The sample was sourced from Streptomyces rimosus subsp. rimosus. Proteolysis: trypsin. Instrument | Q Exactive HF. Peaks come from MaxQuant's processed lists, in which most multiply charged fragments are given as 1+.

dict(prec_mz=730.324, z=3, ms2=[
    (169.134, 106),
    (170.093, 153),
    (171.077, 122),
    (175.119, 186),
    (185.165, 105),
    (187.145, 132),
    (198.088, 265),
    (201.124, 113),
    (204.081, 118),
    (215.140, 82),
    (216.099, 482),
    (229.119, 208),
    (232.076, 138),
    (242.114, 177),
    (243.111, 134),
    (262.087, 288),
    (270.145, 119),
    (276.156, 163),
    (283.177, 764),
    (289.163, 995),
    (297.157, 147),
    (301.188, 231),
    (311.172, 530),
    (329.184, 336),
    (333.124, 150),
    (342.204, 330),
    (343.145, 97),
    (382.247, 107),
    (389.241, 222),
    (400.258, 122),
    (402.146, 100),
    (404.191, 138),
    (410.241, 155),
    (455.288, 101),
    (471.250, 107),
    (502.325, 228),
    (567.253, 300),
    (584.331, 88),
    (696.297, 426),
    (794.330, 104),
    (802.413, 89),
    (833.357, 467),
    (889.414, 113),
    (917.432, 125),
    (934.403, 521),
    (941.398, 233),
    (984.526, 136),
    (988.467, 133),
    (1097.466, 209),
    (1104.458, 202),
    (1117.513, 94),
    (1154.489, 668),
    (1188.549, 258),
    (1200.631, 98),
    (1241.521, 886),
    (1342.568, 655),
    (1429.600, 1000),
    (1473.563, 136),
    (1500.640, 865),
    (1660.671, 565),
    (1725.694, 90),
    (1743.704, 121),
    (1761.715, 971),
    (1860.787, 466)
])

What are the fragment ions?
175.119 (y1 +R); 289.163 (y2 +N); 404.191 (y3 +D); 567.253 (y4 +Y); 696.297 (y5 +E); 833.357 (y6 +H); 934.403 (y7 +T); 1097.466 (y8 +Y); 1154.489 (y9 +G); 1241.521 (y10 +S); 1342.568 (y11 +T); 1429.600 (y12 +S); 1500.640 (y13 +A); 1660.671 (y14 +C[Carbamidomethyl]); 1761.715 (y15 +T); 1860.787 (y16 +V); 216.099 (b3 +GGT); 329.184 (b4 +I); 1743.704 (y15-H2O); 198.088 (b3-H2O); 311.172 (b4-H2O); 410.241 (b5-H2O); 301.188 (a4); 187.145 (internal TI-CO); 201.124 (internal VT); 204.081 (internal C[Carbamidomethyl]A-CO); 215.140 (internal TI); 232.076 (internal C[Carbamidomethyl]A); 262.087 (internal TC[Carbamidomethyl]); 333.124 (internal TC[Carbamidomethyl]A)

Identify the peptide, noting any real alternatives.
GGTIVTC[Carbamidomethyl]ASTSGYTHEYDNR
Match probability: 99%

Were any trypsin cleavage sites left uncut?
No, none.

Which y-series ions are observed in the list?
y1, y2, y3, y4, y5, y6, y7, y8, y9, y10, y11, y12, y13, y14, y15 and y16.